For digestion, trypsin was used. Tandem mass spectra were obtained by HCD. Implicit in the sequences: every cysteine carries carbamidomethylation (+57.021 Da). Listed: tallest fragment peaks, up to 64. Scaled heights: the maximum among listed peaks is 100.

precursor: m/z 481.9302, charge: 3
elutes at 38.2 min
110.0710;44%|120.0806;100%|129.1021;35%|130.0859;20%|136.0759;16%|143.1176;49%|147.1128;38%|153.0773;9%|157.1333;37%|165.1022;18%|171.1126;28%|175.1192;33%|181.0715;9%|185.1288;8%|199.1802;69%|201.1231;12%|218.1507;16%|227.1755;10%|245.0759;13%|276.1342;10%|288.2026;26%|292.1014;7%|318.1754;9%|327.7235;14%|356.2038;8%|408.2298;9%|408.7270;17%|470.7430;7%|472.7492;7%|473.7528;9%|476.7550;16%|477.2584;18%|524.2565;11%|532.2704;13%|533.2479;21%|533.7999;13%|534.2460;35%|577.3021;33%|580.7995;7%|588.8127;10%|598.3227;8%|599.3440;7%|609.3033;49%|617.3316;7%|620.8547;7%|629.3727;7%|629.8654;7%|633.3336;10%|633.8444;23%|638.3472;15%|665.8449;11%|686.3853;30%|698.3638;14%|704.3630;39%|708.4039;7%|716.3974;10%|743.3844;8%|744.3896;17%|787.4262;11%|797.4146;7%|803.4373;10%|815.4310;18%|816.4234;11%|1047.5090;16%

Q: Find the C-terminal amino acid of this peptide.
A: Lysine, written K.

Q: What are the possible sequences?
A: LIGIDEVSAARGDK
Confidence in the match: firm

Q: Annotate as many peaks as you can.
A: 147.1128 = y1 | 617.3316 = y6 | 704.3630 = y7 | 803.4373 = y8 | 1047.5090 = y10 | 524.2565 = y10²⁺ | 580.7995 = y11²⁺ | 609.3033 = y12²⁺ | 665.8449 = y13²⁺ | 227.1755 = b2 | 129.1021 = y1-H2O | 130.0859 = y1-NH3 | 199.1802 = a2 | 356.2038 = int. AARG